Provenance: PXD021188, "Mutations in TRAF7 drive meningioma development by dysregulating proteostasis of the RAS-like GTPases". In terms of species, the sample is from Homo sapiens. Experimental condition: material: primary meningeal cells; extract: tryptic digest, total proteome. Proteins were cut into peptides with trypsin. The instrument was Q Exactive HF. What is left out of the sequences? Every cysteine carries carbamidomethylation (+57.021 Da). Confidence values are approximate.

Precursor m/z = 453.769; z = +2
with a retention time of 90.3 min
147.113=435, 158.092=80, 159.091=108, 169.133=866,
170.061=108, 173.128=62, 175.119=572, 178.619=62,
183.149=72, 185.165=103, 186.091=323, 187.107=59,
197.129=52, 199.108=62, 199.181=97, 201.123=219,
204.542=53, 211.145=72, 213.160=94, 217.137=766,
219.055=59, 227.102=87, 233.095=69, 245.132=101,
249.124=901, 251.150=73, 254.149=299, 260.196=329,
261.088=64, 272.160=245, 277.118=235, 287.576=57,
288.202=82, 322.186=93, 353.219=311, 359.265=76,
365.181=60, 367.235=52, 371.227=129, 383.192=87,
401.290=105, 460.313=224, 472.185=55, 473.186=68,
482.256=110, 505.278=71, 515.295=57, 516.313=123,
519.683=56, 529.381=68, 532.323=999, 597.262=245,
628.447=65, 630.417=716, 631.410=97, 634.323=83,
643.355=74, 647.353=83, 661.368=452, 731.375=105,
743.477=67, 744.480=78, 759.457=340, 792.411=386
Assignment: FEGLTVLK, 0.99
Theoretical neutral mass: 905.5222 Da | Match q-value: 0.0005 | Protein: Prolyl 3-hydroxylase 3 (P3H3, Q8IVL6) | Organism: Homo sapiens | Measured neutral mass: 905.523 Da | Order not fixed by the main ion series: G3-L4
Identified fragments:
- y1, 147.113
- a2, 249.124
- internal GLT-H2O, 254.149
- y2, 260.196
- internal GLT, 272.160
- b2, 277.118
- y3, 359.265
- y7-H2O++, 371.227
- y4, 460.313
- y6, 630.417
- y7, 759.457